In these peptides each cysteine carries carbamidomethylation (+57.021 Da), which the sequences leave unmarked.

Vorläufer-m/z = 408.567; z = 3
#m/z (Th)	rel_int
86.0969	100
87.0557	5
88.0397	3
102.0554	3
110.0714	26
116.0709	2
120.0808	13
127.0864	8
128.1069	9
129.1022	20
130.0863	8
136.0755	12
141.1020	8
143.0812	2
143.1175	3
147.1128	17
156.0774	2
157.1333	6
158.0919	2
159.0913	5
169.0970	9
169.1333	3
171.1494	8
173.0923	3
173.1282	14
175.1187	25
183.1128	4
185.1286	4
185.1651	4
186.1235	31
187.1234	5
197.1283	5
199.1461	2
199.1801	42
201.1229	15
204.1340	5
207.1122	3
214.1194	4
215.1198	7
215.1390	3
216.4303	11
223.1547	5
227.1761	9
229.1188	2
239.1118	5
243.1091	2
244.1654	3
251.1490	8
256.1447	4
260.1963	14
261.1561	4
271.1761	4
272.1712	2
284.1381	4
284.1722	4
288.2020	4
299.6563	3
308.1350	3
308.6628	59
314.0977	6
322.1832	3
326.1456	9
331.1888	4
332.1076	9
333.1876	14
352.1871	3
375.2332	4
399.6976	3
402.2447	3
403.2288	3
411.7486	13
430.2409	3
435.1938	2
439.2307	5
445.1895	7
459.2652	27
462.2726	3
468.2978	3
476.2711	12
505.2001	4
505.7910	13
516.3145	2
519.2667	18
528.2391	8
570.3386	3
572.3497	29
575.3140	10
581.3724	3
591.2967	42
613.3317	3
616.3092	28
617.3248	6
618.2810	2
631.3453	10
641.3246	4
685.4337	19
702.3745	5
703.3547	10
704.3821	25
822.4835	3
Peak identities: 86.0969 -> imm(L/I), 87.0557 -> a(1), 110.0714 -> imm(H), 158.0919 -> y(1)-NH3, 175.1187 -> y(1), 186.1235 -> a(2), 214.1194 -> b(2), 271.1761 -> y(2)-NH3, 288.2020 -> y(2), 308.1350 -> int(STH-H2O), 326.1456 -> int(STH), 402.2447 -> y(3), 411.7486 -> y(7) 2+, 439.2307 -> int(STHL), 459.2652 -> y(4), 462.2726 -> y(8) 2+, 505.7910 -> y(9) 2+, 572.3497 -> y(5), 685.4337 -> y(6), 822.4835 -> y(7)
What it could be:
1. NVSTHLIGNIR: 99%
Chemical formula: C52H90N18O16; Theoretical neutral mass: 1222.6782 Da; Explained intensity: 33%; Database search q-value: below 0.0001; Protein's organism: Mus musculus; Measured neutral mass: 1222.679 Da; Order not shown by the fragments: N1-V2

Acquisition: The specimen is from Mus musculus. Peptides were produced with trypsin as the protease. Ion dissociation was performed by HCD.